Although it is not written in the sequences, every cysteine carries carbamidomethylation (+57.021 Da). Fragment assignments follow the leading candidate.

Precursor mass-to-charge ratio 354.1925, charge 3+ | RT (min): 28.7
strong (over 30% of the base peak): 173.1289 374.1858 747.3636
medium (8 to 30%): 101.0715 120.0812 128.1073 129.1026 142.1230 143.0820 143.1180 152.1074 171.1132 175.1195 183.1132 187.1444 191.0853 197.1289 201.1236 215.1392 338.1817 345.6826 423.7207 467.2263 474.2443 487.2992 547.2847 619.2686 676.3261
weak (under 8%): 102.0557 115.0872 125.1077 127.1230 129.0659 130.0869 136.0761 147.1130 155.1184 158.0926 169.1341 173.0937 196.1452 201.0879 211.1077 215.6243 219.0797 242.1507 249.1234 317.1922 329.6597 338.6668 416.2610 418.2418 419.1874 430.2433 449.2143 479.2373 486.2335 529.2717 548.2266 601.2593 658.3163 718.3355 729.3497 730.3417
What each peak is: y1 +K at 147.11, y3 +RD at 418.24, y4 +E at 547.28, y5 +E at 676.33, y5++ at 338.67, y6 +A at 747.36, y6++ at 374.19, y7++ +V at 423.72, y8++ +T at 474.24, b2 +LT at 215.14, y1-H2O at 129.10, y1-NH3 at 130.09, y4-H2O at 529.27, y5-H2O at 658.32, y5-H2O++ at 329.66, y6-H2O at 729.35, y6-NH3 at 730.34, b2-H2O at 197.13, a2 at 187.14, int(VA-CO) at 143.12, int(VA) at 171.11, int(AE-CO) at 173.09, int(TV-CO) at 173.13, int(TV-H2O) at 183.11, int(AE) at 201.09, int(TV) at 201.12, int(AEER) at 486.23, E immonium at 102.06
Sequences that fit:
* LTVAEERDK - confident, 99%
Modified residues: none; Molecular formula: C44H77N13O17; Theoretical neutral mass: 1059.5560 Da; Mass error: -0.3 ppm; Bond coverage: 7 of 8; Protein match: Small ribosomal subunit protein eS4, Y isoform 1 (RPS4Y1, P22090); Residues: 246-254; Measured neutral mass: 1059.556 Da

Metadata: Organism of origin: Homo sapiens. Recorded for this sample: material: cells; extract: HLA class I bound peptides (immunoprecipitation); fraction: SCX fraction 1. Method used for fragmentation: HCD.